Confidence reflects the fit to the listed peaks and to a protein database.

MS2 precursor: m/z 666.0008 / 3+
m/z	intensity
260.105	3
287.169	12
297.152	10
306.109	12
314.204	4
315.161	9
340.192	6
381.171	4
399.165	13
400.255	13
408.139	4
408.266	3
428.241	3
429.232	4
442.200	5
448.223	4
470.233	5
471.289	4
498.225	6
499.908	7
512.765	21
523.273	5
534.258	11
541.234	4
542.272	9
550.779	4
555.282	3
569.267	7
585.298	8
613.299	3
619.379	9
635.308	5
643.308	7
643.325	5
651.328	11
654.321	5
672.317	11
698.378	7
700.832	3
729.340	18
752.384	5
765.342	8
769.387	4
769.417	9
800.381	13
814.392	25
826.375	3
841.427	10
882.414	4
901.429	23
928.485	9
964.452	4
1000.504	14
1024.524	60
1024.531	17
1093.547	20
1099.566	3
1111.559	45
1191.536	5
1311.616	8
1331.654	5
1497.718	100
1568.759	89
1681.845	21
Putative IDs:
- GGSLIAPDWVVTAGHC[+57.0215]ISR - 0.99
PTMs: carbamidomethylation on C16
Chemical formula: C87H138N26O26S
Theoretical neutral mass: 1994.9996 Da
Error: -9.5 ppm
Explained intensity: 46%
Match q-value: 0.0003
Protein: Chymotrypsin-like elastase family member 3A (CELA3A, P09093)
Observed mass: 1994.981 Da
Peptide ends: one end was not made by the enzyme
Residues the ladder does not order: G1-L4, H15-R19
Assignments: 1497.718 -> y13; 1568.759 -> y14; 901.429 -> y8; 1681.845 -> y15; 729.340 -> y6; 1000.504 -> y9; 399.165 -> int PDW; 800.381 -> y7; 287.169 -> a4; 672.317 -> y5; 297.152 -> b4-H2O; 841.427 -> y15++; 315.161 -> b4; 654.321 -> y5-H2O; 643.325 -> y11++; 314.204 -> int SLI; 700.832 -> y12++; 1099.566 -> y10

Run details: Digested with trypsin.